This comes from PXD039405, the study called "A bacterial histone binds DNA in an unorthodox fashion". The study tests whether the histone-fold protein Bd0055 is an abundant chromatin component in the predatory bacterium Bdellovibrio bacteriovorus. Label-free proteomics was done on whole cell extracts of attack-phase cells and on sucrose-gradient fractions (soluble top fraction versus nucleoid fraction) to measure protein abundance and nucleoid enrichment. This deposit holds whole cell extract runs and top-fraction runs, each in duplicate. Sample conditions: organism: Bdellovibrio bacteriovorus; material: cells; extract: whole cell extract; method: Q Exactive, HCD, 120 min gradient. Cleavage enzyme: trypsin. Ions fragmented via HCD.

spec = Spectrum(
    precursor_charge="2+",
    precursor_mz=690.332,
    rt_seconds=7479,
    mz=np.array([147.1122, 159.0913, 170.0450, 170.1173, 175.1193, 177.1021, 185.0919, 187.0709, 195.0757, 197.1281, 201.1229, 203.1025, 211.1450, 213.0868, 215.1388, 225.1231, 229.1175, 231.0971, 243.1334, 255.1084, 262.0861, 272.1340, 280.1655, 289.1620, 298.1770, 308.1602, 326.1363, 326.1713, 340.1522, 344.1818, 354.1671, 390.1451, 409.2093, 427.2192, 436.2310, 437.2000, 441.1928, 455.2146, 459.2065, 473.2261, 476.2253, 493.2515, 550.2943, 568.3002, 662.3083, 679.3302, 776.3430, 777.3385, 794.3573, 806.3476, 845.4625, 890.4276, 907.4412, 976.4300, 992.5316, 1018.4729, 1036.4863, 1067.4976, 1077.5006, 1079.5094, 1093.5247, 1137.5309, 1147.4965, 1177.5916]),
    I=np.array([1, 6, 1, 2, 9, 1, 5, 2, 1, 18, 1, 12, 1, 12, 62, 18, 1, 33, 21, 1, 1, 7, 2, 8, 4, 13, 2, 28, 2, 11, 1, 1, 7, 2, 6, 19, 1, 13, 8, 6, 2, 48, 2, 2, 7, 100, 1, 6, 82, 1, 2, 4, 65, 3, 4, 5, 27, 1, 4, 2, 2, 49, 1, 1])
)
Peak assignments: 175.1193 is y1, 289.1620 is y2, 436.2310 is y3, 493.2515 is y4, 679.3302 is y5, 794.3573 is y6, 907.4412 is y7, 1036.4863 is y8, 1137.5309 is y9, 243.1334 is b2, 344.1818 is b3, 473.2261 is b4, 272.1340 is y2-NH3, 476.2253 is y4-NH3, 662.3083 is y5-NH3, 776.3430 is y6-H2O, 777.3385 is y6-NH3, 1018.4729 is y8-H2O, 225.1231 is b2-H2O, 326.1713 is b3-H2O, 455.2146 is b4-H2O, 568.3002 is b5-H2O, 215.1388 is a2, 201.1229 is LD-CO internal, 203.1025 is TE-CO internal, 213.0868 is TE-H2O internal, 229.1175 is LD internal, 231.0971 is TE internal, 459.2065 is TELD internal, 159.0913 is imm W
Putative peptide: ELTELDWGFNR (0.99)
Calculated mass: 1378.6517 Da
Intensity explained: 85%
Bond coverage: 9 of 10
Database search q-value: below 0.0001
From protein: Uncharacterized protein (B9G79_16645, A0A1Z3NC78)
Protein positions: 392-402
Species: Bdellovibrio bacteriovorus
Order not fixed by the main ion series: E1-L2